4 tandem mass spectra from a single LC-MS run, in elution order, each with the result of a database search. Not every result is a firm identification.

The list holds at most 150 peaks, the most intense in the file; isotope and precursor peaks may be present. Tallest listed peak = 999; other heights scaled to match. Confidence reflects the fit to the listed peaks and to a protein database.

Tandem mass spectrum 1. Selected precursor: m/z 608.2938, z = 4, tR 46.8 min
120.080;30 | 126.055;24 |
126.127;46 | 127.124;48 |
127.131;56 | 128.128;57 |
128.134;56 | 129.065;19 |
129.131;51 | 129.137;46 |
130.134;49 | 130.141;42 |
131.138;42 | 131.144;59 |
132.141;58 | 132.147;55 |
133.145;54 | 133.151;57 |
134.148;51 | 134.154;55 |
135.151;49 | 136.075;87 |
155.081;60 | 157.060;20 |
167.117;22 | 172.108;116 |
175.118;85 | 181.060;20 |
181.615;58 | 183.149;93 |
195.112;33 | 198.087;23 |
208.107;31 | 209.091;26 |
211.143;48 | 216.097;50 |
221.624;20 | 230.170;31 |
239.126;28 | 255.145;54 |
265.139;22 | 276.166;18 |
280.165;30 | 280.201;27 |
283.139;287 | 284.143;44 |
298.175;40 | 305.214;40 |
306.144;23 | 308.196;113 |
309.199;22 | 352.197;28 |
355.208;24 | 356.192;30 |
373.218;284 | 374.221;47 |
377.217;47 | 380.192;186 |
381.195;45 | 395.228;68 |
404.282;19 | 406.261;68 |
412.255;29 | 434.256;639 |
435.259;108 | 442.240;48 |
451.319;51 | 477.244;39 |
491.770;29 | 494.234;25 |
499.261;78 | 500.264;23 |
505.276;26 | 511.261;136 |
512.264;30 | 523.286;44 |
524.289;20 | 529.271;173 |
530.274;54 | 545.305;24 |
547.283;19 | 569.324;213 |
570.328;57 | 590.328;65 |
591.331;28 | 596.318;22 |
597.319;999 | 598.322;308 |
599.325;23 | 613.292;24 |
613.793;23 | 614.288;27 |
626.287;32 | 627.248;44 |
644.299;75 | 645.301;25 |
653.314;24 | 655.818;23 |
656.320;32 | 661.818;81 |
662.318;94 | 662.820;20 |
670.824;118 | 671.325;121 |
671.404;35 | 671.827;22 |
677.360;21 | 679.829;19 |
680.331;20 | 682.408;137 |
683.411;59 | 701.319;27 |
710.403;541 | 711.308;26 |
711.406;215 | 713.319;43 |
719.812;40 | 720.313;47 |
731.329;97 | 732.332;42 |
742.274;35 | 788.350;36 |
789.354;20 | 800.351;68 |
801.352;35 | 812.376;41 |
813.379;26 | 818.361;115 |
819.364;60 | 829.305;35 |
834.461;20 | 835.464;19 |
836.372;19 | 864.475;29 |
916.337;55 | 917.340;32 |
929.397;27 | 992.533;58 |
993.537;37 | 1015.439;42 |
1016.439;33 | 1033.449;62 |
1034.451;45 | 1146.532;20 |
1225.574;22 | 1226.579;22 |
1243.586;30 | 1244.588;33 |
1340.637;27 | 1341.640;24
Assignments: 175.118 y1 | 276.166 y2 | 373.218 y3 | 627.248 y5 | 742.274 y6 | 829.305 y7 | 916.337 y8 | 719.812 y13²⁺ | 434.256 b1 | 597.319 b2 | 710.403 b3 | 864.475 b5 | 992.533 b6 | 355.208 y3-H2O | 356.192 y3-NH3 | 442.240 y4-H3PO4 | 221.624 y4-H3PO4²⁺ | 529.271 y5-H3PO4 | 265.139 y5-H3PO4²⁺ | 644.299 y6-H3PO4 | 731.329 y7-H3PO4 | 818.361 y8-H3PO4 | 1033.449 y10-H3PO4 | 1146.532 y11-H3PO4 | 1243.586 y12-H3PO4 | 1340.637 y13-H3PO4 | 670.824 y13-H3PO4²⁺ | 406.261 a1 | 569.324 a2 | 682.408 a3 | 155.081 PG internal | 167.117 PP-CO internal | 183.149 IP-CO internal | 195.112 PP internal | 198.087 SQ-H2O internal | 211.143 IP internal | 216.097 SQ internal | 280.165 PLS-H2O internal | 283.139 PGQ internal | 298.175 PLS internal | 308.196 PPL internal | 380.192 PGQP internal | 395.228 PPLS internal | 477.244 PGQPP internal | 523.286 PPLSQ internal | 590.328 PGQPPL internal | 136.075 immonium Y | 305.214 tag ion | 126.127 tag reporter | 127.124 tag reporter | 127.131 tag reporter | 128.128 tag reporter | 128.134 tag reporter | 129.131 tag reporter | 129.137 tag reporter | 130.134 tag reporter | 130.141 tag reporter | 131.138 tag reporter | 131.144 tag reporter | 132.141 tag reporter | 132.147 tag reporter | 133.145 tag reporter | 133.151 tag reporter | 134.148 tag reporter | 134.154 tag reporter | 135.151 tag reporter | 284.143 PGQ internal 13C | 309.199 PPL internal 13C | 374.221 y3 13C | 381.195 PGQP internal 13C | 435.259 b1 13C | 524.289 PPLSQ internal 13C | 530.274 y5-H3PO4 13C | 570.328 a2 13C | 591.331 PGQPPL internal 13C | 598.322 b2 13C | 599.325 b2 13C2 | 645.301 y6-H3PO4 13C | 671.325 y13-H3PO4²⁺ 13C | 671.827 y13-H3PO4²⁺ 13C2 | 683.411 a3 13C | 711.406 b3 13C | 720.313 y13²⁺ 13C | 732.332 y7-H3PO4 13C | 819.364 y8-H3PO4 13C | 917.340 y8 13C | 993.537 b6 13C | 1034.451 y10-H3PO4 13C | 1244.588 y12-H3PO4 13C | 1341.640 y13-H3PO4 13C
Leading candidate: (tmtpro)-EYIPGQPPLSQSSDSS(ph)PTR (firm)
Calculated mass: 2429.1436 Da
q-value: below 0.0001
From protein: Bifunctional glutamate/proline--tRNA ligase (EPRS1, P07814)
Neutral mass: 2429.146 Da

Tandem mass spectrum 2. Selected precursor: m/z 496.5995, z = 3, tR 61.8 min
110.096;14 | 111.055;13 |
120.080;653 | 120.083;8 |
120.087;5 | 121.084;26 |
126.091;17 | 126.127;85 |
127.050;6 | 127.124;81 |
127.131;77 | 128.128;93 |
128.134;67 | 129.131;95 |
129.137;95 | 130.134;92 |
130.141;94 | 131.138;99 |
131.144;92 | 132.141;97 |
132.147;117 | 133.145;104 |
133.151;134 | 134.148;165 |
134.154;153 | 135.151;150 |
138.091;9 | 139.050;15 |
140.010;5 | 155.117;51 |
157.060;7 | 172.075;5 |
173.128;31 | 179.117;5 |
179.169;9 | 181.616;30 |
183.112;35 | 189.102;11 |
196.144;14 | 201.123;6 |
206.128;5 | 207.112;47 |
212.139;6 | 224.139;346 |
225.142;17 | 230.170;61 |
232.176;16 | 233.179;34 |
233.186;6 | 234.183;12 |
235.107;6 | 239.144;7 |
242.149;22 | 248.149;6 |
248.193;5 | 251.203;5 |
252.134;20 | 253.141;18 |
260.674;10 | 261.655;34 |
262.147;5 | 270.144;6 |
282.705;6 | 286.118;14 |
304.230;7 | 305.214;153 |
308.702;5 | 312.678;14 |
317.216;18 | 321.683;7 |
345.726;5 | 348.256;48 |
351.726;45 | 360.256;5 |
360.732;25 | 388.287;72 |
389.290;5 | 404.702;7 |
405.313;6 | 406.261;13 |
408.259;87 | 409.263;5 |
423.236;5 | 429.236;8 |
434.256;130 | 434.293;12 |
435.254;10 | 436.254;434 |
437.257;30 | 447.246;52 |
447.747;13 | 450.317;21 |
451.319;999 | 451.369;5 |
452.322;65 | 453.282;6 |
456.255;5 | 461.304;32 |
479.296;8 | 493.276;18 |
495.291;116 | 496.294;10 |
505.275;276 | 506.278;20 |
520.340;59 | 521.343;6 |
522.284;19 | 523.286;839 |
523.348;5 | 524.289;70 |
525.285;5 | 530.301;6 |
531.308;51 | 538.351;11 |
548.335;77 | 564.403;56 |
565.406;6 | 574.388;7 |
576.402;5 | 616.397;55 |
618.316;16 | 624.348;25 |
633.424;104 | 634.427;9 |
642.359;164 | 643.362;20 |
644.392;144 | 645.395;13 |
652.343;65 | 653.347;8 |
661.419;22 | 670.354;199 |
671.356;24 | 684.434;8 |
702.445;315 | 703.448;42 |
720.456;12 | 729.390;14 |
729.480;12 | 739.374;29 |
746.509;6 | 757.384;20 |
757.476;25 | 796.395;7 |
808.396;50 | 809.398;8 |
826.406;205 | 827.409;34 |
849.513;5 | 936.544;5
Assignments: 451.319 y1 | 564.403 y2 | 282.705 y2²⁺ | 436.254 b1 | 523.286 b2 | 670.354 b3 | 757.384 b4 | 434.293 y1-NH3 | 633.424 y3-H3PO4 | 317.216 y3-H3PO4²⁺ | 720.456 y4-H3PO4 | 360.732 y4-H3PO4²⁺ | 505.275 b2-H2O | 652.343 b3-H2O | 739.374 b4-H2O | 826.406 b5-H3PO4 | 408.259 a1 | 642.359 a3 | 729.390 a4 | 207.112 SF-CO internal | 235.107 SF internal | 120.080 immonium F | 305.214 tag ion | 126.127 tag reporter | 127.124 tag reporter | 127.131 tag reporter | 128.128 tag reporter | 128.134 tag reporter | 129.131 tag reporter | 129.137 tag reporter | 130.134 tag reporter | 130.141 tag reporter | 131.138 tag reporter | 131.144 tag reporter | 132.141 tag reporter | 132.147 tag reporter | 133.145 tag reporter | 133.151 tag reporter | 134.148 tag reporter | 134.154 tag reporter | 135.151 tag reporter | 121.084 immonium F 13C | 409.263 a1 13C | 437.257 b1 13C | 452.322 y1 13C | 506.278 b2-H2O 13C | 524.289 b2 13C | 565.406 y2 13C | 634.427 y3-H3PO4 13C | 643.362 a3 13C | 653.347 b3-H2O 13C | 671.356 b3 13C | 827.409 b5-H3PO4 13C
Leading candidate: (tmtpro)-MSFSS(ph)LK(tmtpro) (firm)
Calculated mass: 1486.7752 Da
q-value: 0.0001
From protein: Merlin (NF2, P35240)
Neutral mass: 1486.777 Da

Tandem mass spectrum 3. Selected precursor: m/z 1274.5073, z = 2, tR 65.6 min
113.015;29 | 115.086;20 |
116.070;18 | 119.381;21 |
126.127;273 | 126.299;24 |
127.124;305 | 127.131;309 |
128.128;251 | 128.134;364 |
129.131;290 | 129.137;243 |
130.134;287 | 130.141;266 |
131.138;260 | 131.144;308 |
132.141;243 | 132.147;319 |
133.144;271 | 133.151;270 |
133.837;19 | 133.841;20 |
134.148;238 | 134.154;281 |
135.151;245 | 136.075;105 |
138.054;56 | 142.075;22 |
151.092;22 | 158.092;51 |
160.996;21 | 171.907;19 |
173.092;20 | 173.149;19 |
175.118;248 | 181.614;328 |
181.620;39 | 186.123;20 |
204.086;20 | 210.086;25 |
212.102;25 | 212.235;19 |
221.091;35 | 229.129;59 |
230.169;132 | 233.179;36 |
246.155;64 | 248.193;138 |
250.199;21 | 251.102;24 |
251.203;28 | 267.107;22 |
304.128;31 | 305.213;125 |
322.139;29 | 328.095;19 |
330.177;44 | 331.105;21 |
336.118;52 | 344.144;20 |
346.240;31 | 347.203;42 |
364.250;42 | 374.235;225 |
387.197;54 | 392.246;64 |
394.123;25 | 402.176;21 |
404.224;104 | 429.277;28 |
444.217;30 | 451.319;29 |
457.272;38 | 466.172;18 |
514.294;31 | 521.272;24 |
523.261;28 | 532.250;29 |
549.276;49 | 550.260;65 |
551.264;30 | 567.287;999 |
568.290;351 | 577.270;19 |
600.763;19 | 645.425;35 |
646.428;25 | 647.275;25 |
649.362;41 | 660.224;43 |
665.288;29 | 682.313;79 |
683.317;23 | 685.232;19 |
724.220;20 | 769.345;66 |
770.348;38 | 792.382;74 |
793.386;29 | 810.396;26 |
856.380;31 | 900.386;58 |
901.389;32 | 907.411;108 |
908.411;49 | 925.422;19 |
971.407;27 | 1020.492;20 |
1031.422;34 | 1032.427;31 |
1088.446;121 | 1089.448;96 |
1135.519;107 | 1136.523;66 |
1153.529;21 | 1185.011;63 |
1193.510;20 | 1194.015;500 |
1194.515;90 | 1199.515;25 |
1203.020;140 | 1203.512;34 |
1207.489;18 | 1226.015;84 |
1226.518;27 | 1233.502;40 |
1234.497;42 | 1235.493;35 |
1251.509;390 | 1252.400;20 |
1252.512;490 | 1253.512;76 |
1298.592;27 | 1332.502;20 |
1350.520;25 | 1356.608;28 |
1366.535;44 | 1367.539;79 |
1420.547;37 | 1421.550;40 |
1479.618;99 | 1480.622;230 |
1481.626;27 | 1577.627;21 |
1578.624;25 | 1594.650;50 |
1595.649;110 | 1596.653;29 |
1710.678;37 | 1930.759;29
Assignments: 175.118 y1 | 246.155 y2 | 347.203 y3 | 404.224 y4 | 567.287 y5 | 682.313 y6 | 769.345 y7 | 900.386 y8 | 1031.422 y9 | 1088.446 y10 | 1251.509 y11 | 1366.535 y12 | 1479.618 y13 | 1594.650 y14 | 158.092 y1-NH3 | 229.129 y2-NH3 | 330.177 y3-NH3 | 387.197 y4-NH3 | 549.276 y5-H2O | 550.260 y5-NH3 | 665.288 y6-NH3 | 1233.502 y11-H2O | 1577.627 y14-NH3 | 521.272 b2-H3PO4 | 856.380 b5-H3PO4 | 971.407 b6-H3PO4 | 1199.515 b8-H3PO4 | 444.217 a1 | 173.092 TA internal | 221.091 GY internal | 304.128 YGT-H2O internal | 322.139 YGT internal | 336.118 GYD internal | 344.144 DDL internal | 394.123 YDD internal | 136.075 immonium Y | 305.213 tag ion | 126.127 tag reporter | 127.124 tag reporter | 127.131 tag reporter | 128.128 tag reporter | 128.134 tag reporter | 129.131 tag reporter | 129.137 tag reporter | 130.134 tag reporter | 130.141 tag reporter | 131.138 tag reporter | 131.144 tag reporter | 132.141 tag reporter | 132.147 tag reporter | 133.144 tag reporter | 133.151 tag reporter | 134.148 tag reporter | 134.154 tag reporter | 135.151 tag reporter | 551.264 y5-NH3 13C | 568.290 y5 13C | 683.317 y6 13C | 770.348 y7 13C | 901.389 y8 13C | 1032.427 y9 13C | 1089.448 y10 13C | 1234.497 y11-H2O 13C | 1235.493 y11-H2O 13C2 | 1252.512 y11 13C | 1253.512 y11 13C2 | 1578.624 y14-NH3 13C
Leading candidate: (tmtpro)-S(ph)M(ox)GYDDLDYGMMSDYGTAR (firm)
Calculated mass: 2546.9966 Da
From protein: Catenin delta-1 (CTNND1, O60716)
Neutral mass: 2547.000 Da

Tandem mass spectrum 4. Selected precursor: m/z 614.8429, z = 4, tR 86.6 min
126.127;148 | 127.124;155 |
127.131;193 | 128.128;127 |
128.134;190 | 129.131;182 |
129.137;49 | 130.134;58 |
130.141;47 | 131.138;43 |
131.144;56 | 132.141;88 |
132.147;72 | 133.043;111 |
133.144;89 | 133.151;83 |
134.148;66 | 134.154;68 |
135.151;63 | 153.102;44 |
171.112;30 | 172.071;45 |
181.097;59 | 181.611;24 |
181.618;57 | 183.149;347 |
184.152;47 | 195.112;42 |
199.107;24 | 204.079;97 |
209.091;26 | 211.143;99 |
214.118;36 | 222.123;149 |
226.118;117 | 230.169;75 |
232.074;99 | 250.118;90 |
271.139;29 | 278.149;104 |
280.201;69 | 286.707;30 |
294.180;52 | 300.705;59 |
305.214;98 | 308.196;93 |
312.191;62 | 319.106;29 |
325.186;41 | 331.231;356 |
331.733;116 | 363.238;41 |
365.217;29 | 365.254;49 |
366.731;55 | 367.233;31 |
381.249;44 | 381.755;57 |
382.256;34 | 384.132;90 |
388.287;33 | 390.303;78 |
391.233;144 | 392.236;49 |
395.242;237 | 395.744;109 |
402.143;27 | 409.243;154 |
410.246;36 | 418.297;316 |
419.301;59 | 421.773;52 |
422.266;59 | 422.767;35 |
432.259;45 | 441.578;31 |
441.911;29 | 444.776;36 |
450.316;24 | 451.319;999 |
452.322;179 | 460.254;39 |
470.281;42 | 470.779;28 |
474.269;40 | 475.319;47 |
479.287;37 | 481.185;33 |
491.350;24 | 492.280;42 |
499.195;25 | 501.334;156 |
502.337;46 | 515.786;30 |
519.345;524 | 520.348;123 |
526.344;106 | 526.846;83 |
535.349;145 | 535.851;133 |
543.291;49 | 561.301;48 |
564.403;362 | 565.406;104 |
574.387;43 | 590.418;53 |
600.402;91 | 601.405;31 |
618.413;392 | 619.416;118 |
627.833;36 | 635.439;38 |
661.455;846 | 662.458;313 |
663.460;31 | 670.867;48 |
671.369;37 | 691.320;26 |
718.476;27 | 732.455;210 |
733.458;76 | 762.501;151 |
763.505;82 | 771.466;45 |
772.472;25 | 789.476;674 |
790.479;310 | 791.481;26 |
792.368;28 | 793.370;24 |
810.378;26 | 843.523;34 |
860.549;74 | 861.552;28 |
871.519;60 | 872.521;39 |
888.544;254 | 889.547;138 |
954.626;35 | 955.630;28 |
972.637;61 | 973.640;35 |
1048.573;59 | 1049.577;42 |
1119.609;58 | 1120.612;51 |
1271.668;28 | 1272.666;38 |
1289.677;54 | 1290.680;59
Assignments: 451.319 y1 | 564.403 y2 | 661.455 y3 | 331.231 y3²⁺ | 762.501 y4 | 381.755 y4²⁺ | 972.637 y6 | 535.349 y7²⁺ | 418.297 b1 | 519.345 b2 | 618.413 b3 | 732.455 b4 | 789.476 b5 | 888.544 b6 | 1048.573 b7 | 1119.609 b8 | 954.626 y6-H2O | 526.344 y7-H2O²⁺ | 501.334 b2-H2O | 600.402 b3-H2O | 771.466 b5-H2O | 871.519 b6-NH3 | 1289.677 b10-H3PO4 | 390.303 a1 | 491.350 a2 | 590.418 a3 | 860.549 a6 | 171.112 TP-CO internal | 172.071 NG internal | 181.097 TP-H2O internal | 183.149 PL-CO internal | 195.112 PP internal | 199.107 TP internal | 204.079 C(cam)A-CO internal | 211.143 PL internal | 214.118 VN internal | 232.074 C(cam)A internal | 271.139 VNG internal | 294.180 PLT-H2O internal | 308.196 PPL internal | 312.191 PLT internal | 319.106 C(cam)AS internal | 409.243 PPLT internal | 133.043 immonium C(cam) | 305.214 tag ion | 126.127 tag reporter | 127.124 tag reporter | 127.131 tag reporter | 128.128 tag reporter | 128.134 tag reporter | 129.131 tag reporter | 129.137 tag reporter | 130.134 tag reporter | 130.141 tag reporter | 131.138 tag reporter | 131.144 tag reporter | 132.141 tag reporter | 132.147 tag reporter | 133.144 tag reporter | 133.151 tag reporter | 134.148 tag reporter | 134.154 tag reporter | 135.151 tag reporter | 184.152 PL-CO internal 13C | 331.733 y3²⁺ 13C | 382.256 y4²⁺ 13C | 410.246 PPLT internal 13C | 419.301 b1 13C | 452.322 y1 13C | 502.337 b2-H2O 13C | 520.348 b2 13C | 526.846 y7-H2O²⁺ 13C | 535.851 y7²⁺ 13C | 565.406 y2 13C | 601.405 b3-H2O 13C | 619.416 b3 13C | 662.458 y3 13C | 663.460 y3 13C2 | 733.458 b4 13C | 763.505 y4 13C | 772.472 b5-H2O 13C | 790.479 b5 13C | 791.481 b5 13C2 | 861.552 a6 13C | 872.521 b6-NH3 13C | 889.547 b6 13C | 955.630 y6-H2O 13C | 973.640 y6 13C | 1049.577 b7 13C | 1120.612 b8 13C | 1290.680 b10-H3PO4 13C
Leading candidate: (tmtpro)-LTVNGVC(cam)AST(ph)PPLTPIK(tmtpro) (tentative); or (tmtpro)-LTVNGVC(cam)AS(ph)TPPLTPIK(tmtpro) (tentative)
The peaks do not settle the modification site.
From protein: ERBB receptor feedback inhibitor 1 (ERRFI1, Q9UJM3)
Neutral mass: 2455.342 Da

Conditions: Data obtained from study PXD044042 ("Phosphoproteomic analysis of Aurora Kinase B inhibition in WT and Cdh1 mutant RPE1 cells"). The sample originates from Homo sapiens. Recorded for this sample: strain: RPE1; material: cells; tmt mix: wild type and Cdh1 mutant, barasertib and untreated. The proteins underwent trypsin digestion. Precursors were fragmented using HCD; instrument: Orbitrap Eclipse.